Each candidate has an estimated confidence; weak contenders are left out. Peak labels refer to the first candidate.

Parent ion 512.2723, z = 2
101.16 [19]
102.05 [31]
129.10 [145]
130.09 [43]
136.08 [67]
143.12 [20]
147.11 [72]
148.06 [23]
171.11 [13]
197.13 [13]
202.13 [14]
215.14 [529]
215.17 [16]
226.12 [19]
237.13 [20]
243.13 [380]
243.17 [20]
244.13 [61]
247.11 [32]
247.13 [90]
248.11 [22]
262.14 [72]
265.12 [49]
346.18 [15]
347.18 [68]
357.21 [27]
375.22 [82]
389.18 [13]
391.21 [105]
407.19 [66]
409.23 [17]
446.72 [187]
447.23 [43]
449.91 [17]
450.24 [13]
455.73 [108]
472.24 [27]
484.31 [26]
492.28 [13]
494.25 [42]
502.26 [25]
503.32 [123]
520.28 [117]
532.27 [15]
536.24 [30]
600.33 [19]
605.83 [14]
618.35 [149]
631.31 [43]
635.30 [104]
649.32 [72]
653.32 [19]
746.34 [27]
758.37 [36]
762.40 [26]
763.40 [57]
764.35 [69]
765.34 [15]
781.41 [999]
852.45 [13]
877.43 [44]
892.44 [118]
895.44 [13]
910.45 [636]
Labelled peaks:
  147.11 y1
  262.14 y2
  375.22 y3
  503.32 y4
  618.35 y5
  781.41 y6
  391.21 y6^2
  910.45 y7
  455.73 y7^2
  243.13 b2
  649.32 b5
  762.40 b6
  877.43 b7
  129.10 y1-18
  130.09 y1-17
  244.13 y2-18
  357.21 y3-18
  600.33 y5-18
  763.40 y6-18
  892.44 y7-18
  446.72 y7-18^2
  631.31 b5-18
  215.14 a2
  407.19 internal YDK
  472.24 internal DKID
  520.28 internal YDKI
  536.24 internal EYDK
  102.05 imm. E
  136.08 imm. Y
Peptide: IEYDKIDK [confident, 99%]
Modified residues: none | Molecular formula: C46H74N10O16 | Mass error: +1.6 ppm | Backbone bonds with an ion: 7 of 7 | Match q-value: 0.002 | Termini: one end was not made by the enzyme | Order not shown by the fragments: none

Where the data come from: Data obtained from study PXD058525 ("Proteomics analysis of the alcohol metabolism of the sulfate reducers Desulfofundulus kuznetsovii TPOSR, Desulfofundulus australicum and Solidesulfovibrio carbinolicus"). Conditions of this sample: organism: Desulfofundulus kuznetsovii; strain: TPOSR; material: cells; genotype: wild type; treatment: electron donor: lactate (control); dose: 20 mM; time: mid-exponential phase; setting: 55 °C. Digestion enzyme: trypsin. Peptides were fragmented with HCD and the spectra were recorded on Orbitrap Exploris 480.